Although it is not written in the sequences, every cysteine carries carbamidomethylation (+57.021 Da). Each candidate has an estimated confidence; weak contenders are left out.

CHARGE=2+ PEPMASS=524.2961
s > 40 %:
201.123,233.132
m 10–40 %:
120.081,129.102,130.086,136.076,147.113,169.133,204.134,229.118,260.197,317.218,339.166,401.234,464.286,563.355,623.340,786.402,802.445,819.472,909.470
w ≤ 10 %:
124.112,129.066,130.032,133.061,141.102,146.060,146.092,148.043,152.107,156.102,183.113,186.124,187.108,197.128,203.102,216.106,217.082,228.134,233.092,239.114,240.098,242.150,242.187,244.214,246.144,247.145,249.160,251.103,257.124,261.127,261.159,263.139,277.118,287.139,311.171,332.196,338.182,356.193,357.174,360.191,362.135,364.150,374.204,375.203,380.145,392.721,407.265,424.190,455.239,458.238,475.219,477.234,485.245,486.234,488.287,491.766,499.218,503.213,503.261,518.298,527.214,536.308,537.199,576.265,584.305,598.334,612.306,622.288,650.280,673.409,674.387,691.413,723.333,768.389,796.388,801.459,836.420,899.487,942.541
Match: DIQQVFIGK (confidence 99%)
Modifications: none | Chemical formula: C48H78N12O14 | Precursor error: +1.5 ppm | Cleavages seen: 7 of 8 | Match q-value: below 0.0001 | Precursor neutral mass: 1046.578 Da | Residues whose order the peaks leave open: D1-I2
Peaks accounted for: 147.11 = y1 +K, 204.13 = y2 +G, 317.22 = y3 +I, 464.29 = y4 +F, 563.36 = y5 +V, 691.41 = y6 +Q, 819.47 = y7 +Q, 229.12 = b2 +DI, 357.17 = b3 +Q, 584.31 = b5 +QV, 129.10 = y1-H2O, 130.09 = y1-NH3, 186.12 = y2-H2O, 187.11 = y2-NH3, 674.39 = y6-NH3, 802.45 = y7-NH3, 339.17 = b3-H2O, 201.12 = a2, 228.13 = QV internal, 242.15 = IQ internal, 247.15 = VF internal, 257.12 = QQ internal, 261.16 = FI internal, 356.19 = QQV internal, 375.20 = QVF internal, 488.29 = QVFI internal, 503.26 = QQVF internal, 120.08 = immonium F
Further peaks fit a co-eluting peptide: M(+15.99)IYSEFLK, 2+, precursor 523.77. Ions: 260.20 = y2, 261.13 = b2, 407.27 = y3, 424.19 = b3, 536.31 = y4, 623.34 = y5, 786.40 = y6, 899.49 = y7

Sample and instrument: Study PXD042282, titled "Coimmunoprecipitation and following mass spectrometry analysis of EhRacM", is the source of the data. The sample was taken from Entamoeba histolytica HM-1:IMSS. Sample conditions: strain: HM-1:IMSS; material: trophozoites; genotype: HA-EhRacM overexpression; treatment: DSP crosslinking; medium: BIS medium; extract: anti-HA co-immunoprecipitation eluate. Protease for the digest: trypsin. Note that the instrument was Orbitrap Fusion Lumos.